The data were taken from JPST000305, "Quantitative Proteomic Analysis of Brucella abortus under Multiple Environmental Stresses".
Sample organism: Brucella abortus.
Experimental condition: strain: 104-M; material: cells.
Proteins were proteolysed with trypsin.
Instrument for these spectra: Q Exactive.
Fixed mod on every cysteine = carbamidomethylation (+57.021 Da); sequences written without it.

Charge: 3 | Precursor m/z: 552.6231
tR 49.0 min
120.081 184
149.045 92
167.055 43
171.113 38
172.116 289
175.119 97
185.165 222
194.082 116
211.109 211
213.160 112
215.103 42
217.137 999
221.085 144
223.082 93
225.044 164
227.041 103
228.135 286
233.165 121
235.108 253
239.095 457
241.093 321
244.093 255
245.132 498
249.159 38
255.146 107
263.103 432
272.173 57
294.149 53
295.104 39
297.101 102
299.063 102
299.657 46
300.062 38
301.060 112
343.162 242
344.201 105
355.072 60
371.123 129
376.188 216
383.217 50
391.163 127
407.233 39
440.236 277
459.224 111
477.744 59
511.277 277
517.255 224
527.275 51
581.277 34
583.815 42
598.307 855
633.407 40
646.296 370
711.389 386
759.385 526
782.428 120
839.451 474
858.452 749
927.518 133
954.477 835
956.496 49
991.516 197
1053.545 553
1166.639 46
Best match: VQDFIVDGALSAGHAR (99%)
Modified residues: none
Formula: C72H114N22O23
Precursor mass error: +2.9 ppm
Backbone bonds with an ion: 13 of 15
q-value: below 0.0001
Neutral mass: 1654.847 Da
Annotation: 175.119 is y1, 383.217 is y3, 440.236 is y4, 511.277 is y5, 598.307 is y6, 299.657 is y6++, 711.389 is y7, 782.428 is y8, 839.451 is y9, 954.477 is y10, 477.744 is y10++, 1053.545 is y11, 527.275 is y11++, 1166.639 is y12, 583.815 is y12++, 228.135 is b2, 343.162 is b3, 581.277 is y6-NH3, 211.109 is b2-NH3, 244.093 is int. DGA, 376.188 is int. DFI, 391.163 is int. QDF, 120.081 is Imm-F
Likely also present: MIVIEMNPR (2+), giving 245.132 is b2, 272.173 is y2, 344.201 is b3, 517.255 is y4, 646.296 is y5, 759.385 is y6, 858.452 is y7